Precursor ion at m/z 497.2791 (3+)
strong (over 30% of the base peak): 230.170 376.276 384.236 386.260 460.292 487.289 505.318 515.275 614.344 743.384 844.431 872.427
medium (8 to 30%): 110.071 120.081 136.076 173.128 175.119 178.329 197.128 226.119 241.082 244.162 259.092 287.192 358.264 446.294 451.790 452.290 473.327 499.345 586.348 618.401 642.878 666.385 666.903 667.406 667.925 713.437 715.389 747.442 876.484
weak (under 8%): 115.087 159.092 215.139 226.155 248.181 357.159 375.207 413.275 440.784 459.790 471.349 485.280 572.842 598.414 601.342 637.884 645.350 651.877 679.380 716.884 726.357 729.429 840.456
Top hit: RINMVEELEK(+229.16) [secure, 99%]
Chemical formula: C61[13C]4H113N16[15N]O20S; Monoisotopic mass: 1488.8173 Da; Intensity explained: 56%; Backbone bonds with an ion: 7 of 9; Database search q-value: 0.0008; Species: Homo sapiens
Peaks accounted for: 230.170 (intact tag), 241.082 (int. EE-18), 259.092 (int. EE), 358.264 (y1-18), 376.276 (y1), 384.236 (b3), 505.318 (y2), 515.275 (b4), 586.348 (a5), 614.344 (b5), 618.401 (y3), 715.389 (a6), 726.357 (b6-17), 729.429 (y4-18), 743.384 (b6), 747.442 (y4), 844.431 (a7), 872.427 (b7), 876.484 (y5)

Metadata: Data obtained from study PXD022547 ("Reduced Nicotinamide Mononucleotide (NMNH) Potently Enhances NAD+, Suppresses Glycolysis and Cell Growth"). Sample species: Homo sapiens. Sample conditions: material: cultured cells. For digestion, trypsin was used. Tandem mass spectra were obtained on Orbitrap Fusion Lumos by means of HCD fragmentation.